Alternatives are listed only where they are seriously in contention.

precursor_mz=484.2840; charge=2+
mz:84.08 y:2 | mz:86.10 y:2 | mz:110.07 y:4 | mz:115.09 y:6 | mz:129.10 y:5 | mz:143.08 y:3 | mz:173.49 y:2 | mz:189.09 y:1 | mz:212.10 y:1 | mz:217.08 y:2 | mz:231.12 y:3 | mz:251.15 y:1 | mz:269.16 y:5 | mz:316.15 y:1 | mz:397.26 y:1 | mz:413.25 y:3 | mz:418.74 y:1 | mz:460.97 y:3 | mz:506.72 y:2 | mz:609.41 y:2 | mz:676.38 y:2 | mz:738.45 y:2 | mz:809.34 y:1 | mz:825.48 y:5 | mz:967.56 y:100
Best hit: AASEVLKHL
Confidence: confident
Also possible: -
Mods: none
Chemical formula: C43H74N12O13
Calculated mass: 966.5498 Da
Mass error: +3.7 ppm
Intensity explained: 87%
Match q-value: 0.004
From protein: Anaphase-promoting complex subunit 5 (ANAPC5, Q9UJX4)
Organism: Homo sapiens
Ions assigned: y2 = 269.16 | y3 = 397.26 | y5 = 609.41 | y6 = 738.45 | y7 = 825.48 | y7^2 = 413.25 | b2 = 143.08 | b8^2 = 418.74 | y2-H2O = 251.15 | b3-H2O = 212.10 | a2 = 115.09 | precursor = 967.56 | SEV internal = 316.15 | immonium K-NH3 = 84.08 | immonium L/I = 86.10 | immonium H = 110.07

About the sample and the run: The sample was obtained from Homo sapiens. HLA-I complexes from SK-N-MC/HLA-A*02:01 cells were immunoprecipitated (bb7.2 then w6/32) and acid-eluted. Peptides were fractionated on monolithic C18 RP-HPLC into pools, then analysed label-free on an Orbitrap Fusion. Sample details: run type: fraction series; strain: SK-N-MC expressing HLA-A*02:01; material: cells; health: Ewing sarcoma; treatment: untreated; extract: HLA class I peptides (bb7.2 immunoprecipitation); fraction: 9. There was no protease digestion in this experiment. Recorded on Orbitrap Fusion.